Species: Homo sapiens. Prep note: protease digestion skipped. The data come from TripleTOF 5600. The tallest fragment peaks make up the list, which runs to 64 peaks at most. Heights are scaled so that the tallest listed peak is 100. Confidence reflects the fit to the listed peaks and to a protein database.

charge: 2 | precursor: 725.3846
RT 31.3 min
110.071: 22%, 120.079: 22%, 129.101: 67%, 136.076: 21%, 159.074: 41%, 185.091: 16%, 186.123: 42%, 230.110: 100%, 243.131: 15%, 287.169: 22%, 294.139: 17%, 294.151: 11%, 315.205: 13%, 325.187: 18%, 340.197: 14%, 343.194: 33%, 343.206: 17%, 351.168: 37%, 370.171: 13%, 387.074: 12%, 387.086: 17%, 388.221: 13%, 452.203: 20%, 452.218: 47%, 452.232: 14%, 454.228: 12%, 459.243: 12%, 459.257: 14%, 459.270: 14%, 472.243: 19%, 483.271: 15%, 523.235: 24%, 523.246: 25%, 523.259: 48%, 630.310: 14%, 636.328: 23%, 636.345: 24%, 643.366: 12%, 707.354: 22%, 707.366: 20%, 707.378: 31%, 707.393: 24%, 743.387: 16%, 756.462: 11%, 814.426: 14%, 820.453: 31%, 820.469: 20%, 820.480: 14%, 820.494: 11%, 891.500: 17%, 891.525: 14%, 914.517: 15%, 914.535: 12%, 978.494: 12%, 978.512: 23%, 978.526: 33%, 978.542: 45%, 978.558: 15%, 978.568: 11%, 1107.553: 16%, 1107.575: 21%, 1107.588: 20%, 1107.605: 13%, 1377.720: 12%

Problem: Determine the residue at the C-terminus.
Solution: Methionine (M)

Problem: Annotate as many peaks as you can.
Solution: y2 294.151, y3 351.168, y4 452.218, y5 523.259, y6 636.345, y7 707.378, y8 820.453, y9 891.500, y10 978.526, y11 1107.575, b2 159.074, b3 230.110, b4 343.194, b5 472.243, b7 630.310, b8 743.387, b9 814.426, y3-CH4SO 287.169, y4-CH4SO 388.221, y5-CH4SO 459.257, y8-CH4SO 756.462, y10-CH4SO 914.535, b4-H2O 325.187, b5-H2O 454.228, a4 315.205, internal-GK 186.123, internal-LE 243.131

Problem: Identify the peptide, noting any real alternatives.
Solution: TGALESAIAIATGKM(+15.99)
Confidence: 99%